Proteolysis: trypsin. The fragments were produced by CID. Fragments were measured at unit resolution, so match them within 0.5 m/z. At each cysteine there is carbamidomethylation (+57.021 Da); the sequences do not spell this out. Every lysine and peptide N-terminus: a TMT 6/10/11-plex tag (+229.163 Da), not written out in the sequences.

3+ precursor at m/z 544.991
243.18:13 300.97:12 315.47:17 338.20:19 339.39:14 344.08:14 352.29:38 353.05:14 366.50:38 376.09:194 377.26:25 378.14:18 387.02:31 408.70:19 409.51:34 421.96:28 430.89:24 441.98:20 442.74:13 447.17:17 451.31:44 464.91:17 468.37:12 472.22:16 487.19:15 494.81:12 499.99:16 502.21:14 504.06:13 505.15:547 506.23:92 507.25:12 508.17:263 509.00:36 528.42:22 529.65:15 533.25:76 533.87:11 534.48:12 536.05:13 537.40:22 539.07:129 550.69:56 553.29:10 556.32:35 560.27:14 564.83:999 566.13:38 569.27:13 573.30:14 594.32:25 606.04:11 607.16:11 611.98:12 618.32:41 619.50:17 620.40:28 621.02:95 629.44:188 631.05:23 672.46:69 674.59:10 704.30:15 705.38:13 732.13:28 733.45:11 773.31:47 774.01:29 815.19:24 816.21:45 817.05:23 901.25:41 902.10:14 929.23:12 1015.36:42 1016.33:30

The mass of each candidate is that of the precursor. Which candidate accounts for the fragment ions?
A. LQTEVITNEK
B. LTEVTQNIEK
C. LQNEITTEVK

B, peptide LTEVTQNIEK. Matches among the b and y ions: 3 for A, 11 for B and 3 for C.

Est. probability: 99%
Ions assigned: 564.83: b8^2, 505.15: y2, 508.17: b7^2, 376.09: y1, 629.44: b9^2, 539.07: p-H2O^3, 506.23: y2+i, 672.46: b4, 773.31: b5, 451.31: b6^2, 1015.36: b7, 618.32: y3, 901.25: b6, 1016.33: b7+i, 377.26: y1+i, 430.89: y5^2, 619.50: y3+i, 902.10: b6+i